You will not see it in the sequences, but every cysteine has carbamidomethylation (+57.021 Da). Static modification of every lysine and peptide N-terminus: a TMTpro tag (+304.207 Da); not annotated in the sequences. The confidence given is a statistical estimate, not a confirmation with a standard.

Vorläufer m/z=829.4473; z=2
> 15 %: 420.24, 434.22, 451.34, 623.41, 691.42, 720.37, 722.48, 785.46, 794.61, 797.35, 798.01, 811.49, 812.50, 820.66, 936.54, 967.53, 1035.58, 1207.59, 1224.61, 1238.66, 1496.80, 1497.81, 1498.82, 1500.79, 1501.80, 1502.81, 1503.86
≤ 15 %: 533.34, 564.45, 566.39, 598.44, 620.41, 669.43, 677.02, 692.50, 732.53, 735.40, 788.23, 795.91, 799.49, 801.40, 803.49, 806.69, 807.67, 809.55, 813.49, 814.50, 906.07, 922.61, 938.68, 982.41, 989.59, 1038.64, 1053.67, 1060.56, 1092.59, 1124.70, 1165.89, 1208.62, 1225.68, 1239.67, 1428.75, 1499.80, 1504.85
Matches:
* EWAMNVGDK - very high, 99%
Modified residues: only the fixed ones | Calculated mass: 1656.8791 Da | Precursor mass error: +0.6 ppm | Intensity explained: 32% | Taxon: Homo sapiens
Explained peaks: 1207.59 [b8], 451.34 [y1], 1035.58 [b6], 623.41 [y3], 1224.61 [y8], 691.42 [b3], 820.66 [p-H2O++], 936.54 [b5], 967.53 [y6], 434.22 [b1], 722.48 [y4], 1038.64 [y7], 620.41 [b2], 692.50 [b3 iso1], 1225.68 [y8 iso1], 1208.62 [b8 iso1], 1092.59 [b7], 566.39 [y2]

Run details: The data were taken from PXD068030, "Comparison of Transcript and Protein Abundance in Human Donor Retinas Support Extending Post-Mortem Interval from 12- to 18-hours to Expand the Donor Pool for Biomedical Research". Source organism: Homo sapiens. Protein cleavage by trypsin. MS2 spectra: CID, acquired on Orbitrap Eclipse. Fragment tolerance: 0.5 m/z.